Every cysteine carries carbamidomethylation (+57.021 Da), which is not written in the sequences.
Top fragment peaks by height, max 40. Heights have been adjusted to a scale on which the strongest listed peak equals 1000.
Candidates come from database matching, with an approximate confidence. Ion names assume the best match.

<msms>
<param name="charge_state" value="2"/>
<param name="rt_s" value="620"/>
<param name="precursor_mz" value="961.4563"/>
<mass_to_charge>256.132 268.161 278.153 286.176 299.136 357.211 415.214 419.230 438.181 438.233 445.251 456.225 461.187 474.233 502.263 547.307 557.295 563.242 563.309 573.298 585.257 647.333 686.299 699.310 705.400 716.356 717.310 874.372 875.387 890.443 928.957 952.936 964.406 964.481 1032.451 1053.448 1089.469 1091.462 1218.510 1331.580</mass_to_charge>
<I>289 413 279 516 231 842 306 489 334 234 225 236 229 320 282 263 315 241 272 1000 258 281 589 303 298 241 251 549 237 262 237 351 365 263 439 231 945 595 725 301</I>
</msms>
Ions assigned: 278.153 y2 +MK, 438.181 y3 +C, 585.257 y4 +F, 686.299 y5 +T, 874.372 y7 +ST, 1032.451 y9 +AS, 1089.469 y10 +G, 1218.510 y11 +E, 1331.580 y12 +I, 286.176 b3 +SVV, 357.211 b4 +A, 268.161 b3-H2O, 573.298 b6-H2O, 952.936 parent-NH3++, 419.230 internal ASFI
Sequence: SVVASFIEGASSTTFCMK (firm, 99%)
Formula: C83H132N20O28S2; Precursor mass error: +1.0 ppm; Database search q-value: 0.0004; Source protein: Beta-xylanase (Cthe_0912, A3DDW7); Taxon: Acetivibrio thermocellus; Peptide ends: one end was not made by the enzyme; Order not fixed by the main ion series: S1-V3, S5-F6, A10-S11, S12-T13, M17-K18

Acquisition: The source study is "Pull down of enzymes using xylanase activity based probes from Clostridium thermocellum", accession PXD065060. This sample is of Acetivibrio thermocellus DSM 2360 origin. The sample: strain: DSM 2360; material: secretome; medium: MTC medium with cellobiose. The sample was digested using trypsin. MS used: timsTOF HT.